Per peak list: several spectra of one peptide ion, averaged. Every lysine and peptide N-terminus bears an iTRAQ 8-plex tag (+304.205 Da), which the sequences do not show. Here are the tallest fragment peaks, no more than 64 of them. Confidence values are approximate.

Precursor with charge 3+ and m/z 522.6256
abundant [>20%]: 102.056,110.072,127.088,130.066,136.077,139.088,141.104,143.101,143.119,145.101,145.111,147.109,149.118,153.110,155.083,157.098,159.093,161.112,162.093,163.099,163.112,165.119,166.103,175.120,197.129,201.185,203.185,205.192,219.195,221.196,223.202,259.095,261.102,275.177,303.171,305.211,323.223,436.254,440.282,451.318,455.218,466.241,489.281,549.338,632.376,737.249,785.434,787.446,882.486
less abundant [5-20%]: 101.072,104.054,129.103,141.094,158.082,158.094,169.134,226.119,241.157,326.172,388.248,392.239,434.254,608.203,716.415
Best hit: MLTEANLNSLR (90%)
Chemical formula: C59[13C]7H116N19[15N]O21S | Calculated mass: 1564.8550 Da | Intensity explained: 18% | Bond coverage: 6 of 10 | From protein: L-glyceraldehyde 3-phosphate reductase (gpr, Q46851) | Location: 258-268 | Residues the ladder does not order: T3-E4, N6-L7, N8-L10
Marked peaks:
| m/z | ion |
|---|---|
| 175.120 | y1 +R |
| 489.281 | y4 +NSL |
| 716.415 | y6 +NL |
| 787.446 | y7 +A |
| 436.254 | b1 +M |
| 549.338 | b2 +L |
| 158.094 | y1-NH3 |
| 632.376 | b3-H2O |
| 102.056 | immonium E |
| 104.054 | immonium M |
| 305.211 | intact tag |

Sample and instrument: The sample was obtained from Escherichia coli. These are HCD spectra.